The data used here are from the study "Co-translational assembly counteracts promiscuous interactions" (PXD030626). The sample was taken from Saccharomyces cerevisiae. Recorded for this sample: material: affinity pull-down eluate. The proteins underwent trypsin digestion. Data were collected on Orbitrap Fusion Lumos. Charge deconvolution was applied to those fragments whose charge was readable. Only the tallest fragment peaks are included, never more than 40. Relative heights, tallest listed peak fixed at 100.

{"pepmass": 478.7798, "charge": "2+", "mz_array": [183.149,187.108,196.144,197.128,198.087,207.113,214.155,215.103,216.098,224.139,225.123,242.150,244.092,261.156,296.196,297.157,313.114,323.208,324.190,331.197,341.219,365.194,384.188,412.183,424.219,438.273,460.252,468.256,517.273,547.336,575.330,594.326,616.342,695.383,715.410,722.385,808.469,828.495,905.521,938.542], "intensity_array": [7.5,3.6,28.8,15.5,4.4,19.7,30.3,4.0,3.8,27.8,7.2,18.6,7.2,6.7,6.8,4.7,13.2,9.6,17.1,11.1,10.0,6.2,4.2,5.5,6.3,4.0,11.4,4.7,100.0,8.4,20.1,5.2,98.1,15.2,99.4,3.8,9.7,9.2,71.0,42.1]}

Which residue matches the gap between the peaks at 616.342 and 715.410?
Here the gap is 99.068, a match for valine (V) with its residue mass of 99.068.

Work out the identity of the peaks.
y(5) at 517.273, y(7) at 715.410, y(6) at 616.342, a(2) at 214.155, b(2)-18 at 224.139, b(2) at 242.150, b(3)-17 at 324.190, y(4) at 460.252, b(3) at 341.219, b(3)-18 at 323.208, y(8) at 828.495, b(2)-17 at 225.123

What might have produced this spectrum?
QLVVGGLDR
Confidence: 99%
Close rivals: n/a

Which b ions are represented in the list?
b2 and b3.

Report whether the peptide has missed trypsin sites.
None.

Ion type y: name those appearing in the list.
y4, y5, y6, y7 and y8.